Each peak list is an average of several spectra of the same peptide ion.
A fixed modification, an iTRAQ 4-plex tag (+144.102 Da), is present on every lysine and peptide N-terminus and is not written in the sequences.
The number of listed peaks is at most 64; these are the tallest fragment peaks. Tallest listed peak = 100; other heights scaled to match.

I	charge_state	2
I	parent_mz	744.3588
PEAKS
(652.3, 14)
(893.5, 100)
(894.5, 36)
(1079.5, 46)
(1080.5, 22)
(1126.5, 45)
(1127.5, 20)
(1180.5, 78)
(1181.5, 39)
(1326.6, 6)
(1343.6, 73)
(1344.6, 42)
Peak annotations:
* 893.5 = y7
* 1079.5 = y9
* 1180.5 = y10
* 652.3 = b5
* 1126.5 = b9
* 894.5 = y7 iso1
* 1080.5 = y9 iso1
* 1127.5 = b9 iso1
* 1181.5 = y10 iso1
Proposed peptides: {"YTGEGESEEAK": "almost certain"}
Calculated monoisotopic mass: 1486.7031 Da
Matched intensity: 77%
Bonds covered: 5 of 10
Residues whose order the peaks leave open: G3-E4, E6-E9, A10-K11

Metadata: Taxonomy: Arabidopsis thaliana. For these spectra the fragmentation method was CID. Fragment m/z values are accurate only to about 0.5.